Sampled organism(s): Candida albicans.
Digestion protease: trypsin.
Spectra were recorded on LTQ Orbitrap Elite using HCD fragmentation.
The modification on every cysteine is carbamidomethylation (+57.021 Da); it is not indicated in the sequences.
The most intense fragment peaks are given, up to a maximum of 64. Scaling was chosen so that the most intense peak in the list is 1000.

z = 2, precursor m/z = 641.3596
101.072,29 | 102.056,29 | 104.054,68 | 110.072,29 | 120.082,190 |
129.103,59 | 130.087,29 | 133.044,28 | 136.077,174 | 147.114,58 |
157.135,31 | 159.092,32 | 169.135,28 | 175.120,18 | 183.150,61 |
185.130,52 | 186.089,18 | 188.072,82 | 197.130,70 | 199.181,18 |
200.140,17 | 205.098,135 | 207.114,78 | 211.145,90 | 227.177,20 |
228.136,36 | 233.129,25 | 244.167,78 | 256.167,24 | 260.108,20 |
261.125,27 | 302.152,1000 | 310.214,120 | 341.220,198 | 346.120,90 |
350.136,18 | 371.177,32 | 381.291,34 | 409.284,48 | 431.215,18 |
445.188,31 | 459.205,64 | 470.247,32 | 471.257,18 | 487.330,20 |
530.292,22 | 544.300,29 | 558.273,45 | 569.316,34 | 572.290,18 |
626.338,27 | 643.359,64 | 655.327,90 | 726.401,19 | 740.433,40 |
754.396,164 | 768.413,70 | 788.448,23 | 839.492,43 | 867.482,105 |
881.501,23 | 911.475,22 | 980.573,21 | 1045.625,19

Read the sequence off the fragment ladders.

The uncharged mass of the precursor at m/z 641.3596 (2+) is 1280.705 Da.

The b series is read from the N-terminus and starts from a proton (1.007):
b2 197.130: +196.123 = maybe P + V; order not shown
b3 310.214: +113.084 = L/I
b4 409.284: +99.070 = V
b5 569.316: +160.032 = C(+57.02)
b6 626.338: +57.022 = G
b7 754.396: +128.058 = Q
b8 867.482: +113.086 = L/I
b9 980.573: +113.091 = L/I
Gap between the last b ion and the whole peptide (MH+, less water): 283.13 = maybe P + W; order not shown

These steps get as far as <196.123>LVCGQLL<283.13>, leaving the gaps open. L stands for leucine or isoleucine, which have the same mass.

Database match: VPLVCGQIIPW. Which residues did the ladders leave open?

VP accounts for the 196.123 gap (calc. 196.121).
PW accounts for the 283.13 gap (calc. 283.132).
The whole peptide comes to 1280.695 Da, against 1280.705 measured.

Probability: 0.99
Marked peaks:
302.152 → y2
754.396 → b7
205.098 → y1
310.214 → b3
867.482 → b8
655.327 → PLVCGQ internal
211.145 → PL internal
346.120 → CGQ internal
197.130 → b2
459.205 → CGQI internal
183.150 → PL-28 internal
409.284 → b4
839.492 → a8
569.316 → b5
381.291 → a4
470.247 → PLVC internal
159.092 → imm. W
445.188 → VCGQ internal
101.072 → imm. Q
169.135 → a2
133.044 → imm. C(cam)
626.338 → b6
980.573 → b9
260.108 → VC internal
227.177 → II internal
726.401 → a7
199.181 → II-28 internal
186.089 → GQ internal